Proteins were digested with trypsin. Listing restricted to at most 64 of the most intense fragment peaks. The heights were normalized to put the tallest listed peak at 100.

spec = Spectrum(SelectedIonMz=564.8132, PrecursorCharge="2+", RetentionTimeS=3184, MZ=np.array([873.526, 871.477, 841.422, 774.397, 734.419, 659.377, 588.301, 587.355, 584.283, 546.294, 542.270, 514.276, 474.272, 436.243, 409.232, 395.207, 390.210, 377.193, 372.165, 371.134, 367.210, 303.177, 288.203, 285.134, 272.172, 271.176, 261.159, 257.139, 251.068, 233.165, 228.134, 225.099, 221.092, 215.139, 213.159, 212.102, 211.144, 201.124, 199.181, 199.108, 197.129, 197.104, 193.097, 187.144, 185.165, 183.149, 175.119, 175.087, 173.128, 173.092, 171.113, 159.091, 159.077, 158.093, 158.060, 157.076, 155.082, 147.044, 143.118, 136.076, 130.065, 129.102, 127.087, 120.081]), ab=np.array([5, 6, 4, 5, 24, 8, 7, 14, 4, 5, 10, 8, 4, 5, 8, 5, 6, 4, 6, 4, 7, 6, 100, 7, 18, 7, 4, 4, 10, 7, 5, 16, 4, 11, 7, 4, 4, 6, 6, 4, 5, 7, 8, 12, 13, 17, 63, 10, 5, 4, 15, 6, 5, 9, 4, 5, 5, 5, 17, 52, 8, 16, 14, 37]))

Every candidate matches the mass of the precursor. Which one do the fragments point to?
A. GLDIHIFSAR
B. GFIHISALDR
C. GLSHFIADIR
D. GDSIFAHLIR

Answer: C

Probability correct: 0.99
Fragment ions: 175.12 (y1) | 288.20 (y2) | 474.27 (y4) | 587.36 (y5) | 734.42 (y6) | 871.48 (y7) | 436.24 (y7++) | 171.11 (b2) | 395.21 (b4) | 542.27 (b5) | 841.42 (b8) | 158.09 (y1-NH3) | 271.18 (y2-NH3) | 377.19 (b4-H2O) | 143.12 (a2) | 367.21 (a4) | 514.28 (a5) | 173.13 (internal LS-CO) | 197.10 (internal SH-CO) | 201.12 (internal LS) | 225.10 (internal SH) | 233.17 (internal FI-CO) | 257.14 (internal HF-CO) | 261.16 (internal FI) | 285.13 (internal HF) | 372.17 (internal SHF) | 120.08 (immonium F)